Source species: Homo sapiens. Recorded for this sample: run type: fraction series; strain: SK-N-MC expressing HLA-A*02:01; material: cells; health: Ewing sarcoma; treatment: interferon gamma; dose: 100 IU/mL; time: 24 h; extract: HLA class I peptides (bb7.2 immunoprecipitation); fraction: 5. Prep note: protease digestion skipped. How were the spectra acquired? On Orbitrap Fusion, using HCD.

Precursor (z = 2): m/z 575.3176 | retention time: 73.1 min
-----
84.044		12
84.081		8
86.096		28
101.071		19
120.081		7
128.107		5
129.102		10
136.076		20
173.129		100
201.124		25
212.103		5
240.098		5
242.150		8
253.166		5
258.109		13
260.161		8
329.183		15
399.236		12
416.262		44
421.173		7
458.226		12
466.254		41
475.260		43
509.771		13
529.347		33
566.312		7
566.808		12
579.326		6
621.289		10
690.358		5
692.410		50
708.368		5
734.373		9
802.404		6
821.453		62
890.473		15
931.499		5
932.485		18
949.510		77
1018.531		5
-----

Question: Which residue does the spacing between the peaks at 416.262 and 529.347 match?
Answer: Taking the difference yields 113.085, in agreement with leucine or isoleucine (L/I), residue mass 113.084.

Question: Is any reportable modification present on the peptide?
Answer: No, nothing to report.

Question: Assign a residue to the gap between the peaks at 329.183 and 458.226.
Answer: A difference of 129.043 is observed; it matches glutamate (E), residue mass 129.043.

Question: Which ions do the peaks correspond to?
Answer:
y2: 260.161
y3: 416.262
y4: 529.347
y5: 692.410
y6: 821.453
y7: 949.510
y7(2+): 475.260
b2: 201.124
b3: 329.183
b4: 458.226
b5: 621.289
b6: 734.373
b7: 890.473
b8: 1018.531
b8(2+): 509.771
y2-H2O: 242.150
y3-NH3: 399.236
y7-H2O: 931.499
y7-NH3: 932.485
y7-H2O(2+): 466.254
a2: 173.129
prec-H2O(2+): 566.312
prec-NH3(2+): 566.808
int QE-H2O: 240.098
int QE: 258.109
int QEY: 421.173
immonium E-H2O: 84.044
immonium L/I: 86.096
immonium Q: 101.071
immonium Y: 136.076

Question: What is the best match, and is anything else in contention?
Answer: SIQEYIRQL
Chance of being right: 0.99
Not ruled out: -